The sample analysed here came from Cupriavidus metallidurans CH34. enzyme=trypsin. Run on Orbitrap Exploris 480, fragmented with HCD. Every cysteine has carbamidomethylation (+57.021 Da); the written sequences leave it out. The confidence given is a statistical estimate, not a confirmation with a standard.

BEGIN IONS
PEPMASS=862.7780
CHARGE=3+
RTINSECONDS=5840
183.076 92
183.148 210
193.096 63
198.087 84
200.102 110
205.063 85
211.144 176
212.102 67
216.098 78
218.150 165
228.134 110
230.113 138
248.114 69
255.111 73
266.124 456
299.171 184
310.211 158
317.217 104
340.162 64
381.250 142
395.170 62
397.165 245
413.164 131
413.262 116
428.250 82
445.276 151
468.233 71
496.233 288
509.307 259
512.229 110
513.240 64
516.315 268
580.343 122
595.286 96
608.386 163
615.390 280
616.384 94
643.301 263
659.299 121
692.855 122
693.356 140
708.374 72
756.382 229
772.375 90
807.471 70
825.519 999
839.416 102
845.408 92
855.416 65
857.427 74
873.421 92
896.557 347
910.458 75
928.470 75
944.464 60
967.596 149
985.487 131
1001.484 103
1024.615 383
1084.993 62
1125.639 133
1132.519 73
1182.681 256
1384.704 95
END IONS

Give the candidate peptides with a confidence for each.
1) GAHMVFITAGM(ox)GGGTGTGAAPIVAQVAK [confident, 98%]

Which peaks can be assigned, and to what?
183.148 internal-PI-CO | 198.087 internal-GGT-H2O | 200.102 internal-AQ | 205.063 internal-GM(ox) | 211.144 internal-PI | 212.102 internal-TAG-H2O | 216.098 internal-GGT | 218.150 y2 | 228.134 internal-QV | 230.113 internal-TAG | 248.114 b3-H2O | 266.124 b3 | 299.171 internal-VAQ | 310.211 internal-PIV | 317.217 y3 | 381.250 internal-APIV | 397.165 b4 | 413.262 y8++ | 428.250 y4-NH3 | 445.276 y4 | 496.233 b5 | 509.307 internal-PIVAQ | 516.315 y5 | 615.390 y6 | 643.301 b6 | 756.382 b7 | 825.519 y8 | 839.416 b8-H2O | 857.427 b8 | 896.557 y9 | 910.458 b9-H2O | 928.470 b9 | 967.596 y10 | 985.487 b10 | 1024.615 y11 | 1132.519 b11 | 1182.681 y13

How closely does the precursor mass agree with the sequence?
Against the calculated m/z of 862.7771, the error is +1.1 ppm.